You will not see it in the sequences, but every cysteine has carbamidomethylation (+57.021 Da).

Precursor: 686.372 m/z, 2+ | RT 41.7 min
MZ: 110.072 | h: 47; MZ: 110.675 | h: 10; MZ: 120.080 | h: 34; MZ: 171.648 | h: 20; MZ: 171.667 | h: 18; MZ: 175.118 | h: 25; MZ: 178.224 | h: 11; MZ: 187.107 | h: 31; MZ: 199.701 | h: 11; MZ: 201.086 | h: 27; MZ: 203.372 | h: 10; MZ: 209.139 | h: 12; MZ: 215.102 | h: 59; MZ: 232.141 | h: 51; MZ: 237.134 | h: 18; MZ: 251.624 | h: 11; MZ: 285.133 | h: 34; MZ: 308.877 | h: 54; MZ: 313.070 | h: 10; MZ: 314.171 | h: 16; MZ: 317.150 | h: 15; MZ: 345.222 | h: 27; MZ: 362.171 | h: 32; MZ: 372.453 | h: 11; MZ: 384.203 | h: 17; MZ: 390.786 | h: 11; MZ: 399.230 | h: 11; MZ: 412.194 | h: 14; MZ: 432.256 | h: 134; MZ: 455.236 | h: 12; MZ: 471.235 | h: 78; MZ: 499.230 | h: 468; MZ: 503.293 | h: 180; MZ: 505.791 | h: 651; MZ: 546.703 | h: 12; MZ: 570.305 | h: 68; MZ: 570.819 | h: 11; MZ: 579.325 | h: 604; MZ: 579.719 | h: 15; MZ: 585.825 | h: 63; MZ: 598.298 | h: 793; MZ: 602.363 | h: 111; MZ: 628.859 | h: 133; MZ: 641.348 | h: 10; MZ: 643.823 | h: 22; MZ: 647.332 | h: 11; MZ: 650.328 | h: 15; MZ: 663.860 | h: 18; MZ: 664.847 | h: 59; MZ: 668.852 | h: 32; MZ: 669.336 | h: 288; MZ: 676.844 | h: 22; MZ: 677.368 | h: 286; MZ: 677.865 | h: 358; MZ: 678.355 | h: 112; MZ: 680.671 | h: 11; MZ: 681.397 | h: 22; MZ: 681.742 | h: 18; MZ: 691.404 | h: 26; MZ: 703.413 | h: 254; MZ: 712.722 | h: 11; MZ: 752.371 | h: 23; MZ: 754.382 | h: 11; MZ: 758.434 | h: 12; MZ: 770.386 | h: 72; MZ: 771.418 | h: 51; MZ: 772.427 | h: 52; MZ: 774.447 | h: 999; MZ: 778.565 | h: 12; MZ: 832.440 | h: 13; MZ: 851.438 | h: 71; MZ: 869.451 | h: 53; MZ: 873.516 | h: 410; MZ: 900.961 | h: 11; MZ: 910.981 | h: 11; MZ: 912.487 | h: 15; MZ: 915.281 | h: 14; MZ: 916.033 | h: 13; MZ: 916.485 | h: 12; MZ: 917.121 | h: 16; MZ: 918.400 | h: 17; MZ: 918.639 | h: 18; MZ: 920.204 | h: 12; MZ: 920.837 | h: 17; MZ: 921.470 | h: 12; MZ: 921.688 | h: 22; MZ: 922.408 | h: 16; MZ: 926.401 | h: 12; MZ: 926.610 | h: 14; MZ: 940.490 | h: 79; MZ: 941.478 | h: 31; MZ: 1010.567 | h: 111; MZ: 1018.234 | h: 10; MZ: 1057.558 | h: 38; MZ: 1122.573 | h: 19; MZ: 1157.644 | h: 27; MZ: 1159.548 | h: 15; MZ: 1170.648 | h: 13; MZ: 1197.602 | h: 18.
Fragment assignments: y8 774.447 | b5 598.298 | y10^2 505.791 | y11^2 579.325 | b4 499.230 | y9 873.516 | p-NH3^2 677.865 | b6 669.336 | p-H2O^2 677.368 | y7 703.413 | y5 503.293 | y4 432.256 | y12^2 628.859 | y10 1010.567 | y6 602.363 | b9 940.490 | a4 471.235 | b7 770.386 | b8-H2O 851.438 | a5 570.305 | b2 215.102 | b8 869.451 | y2 232.141 | H immonium 110.072 | int(FH) 285.133 | F immonium 120.080 | b3 362.171 | a2 187.107 | y3 345.222 | y11 1157.644 | y1 175.118 | b7-H2O 752.371 | int(HV) 237.134 | int(VFH) 384.203 | int(HV-CO) 209.139
Rank 1: DVFHVATVASLGR
Assignment confidence: 99%
Matched intensity: 84%; Residues the ladder does not order: none

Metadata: Conditions of this sample: run type: standard. Fragmentation type: HCD. Origin: chemical peptide synthesis.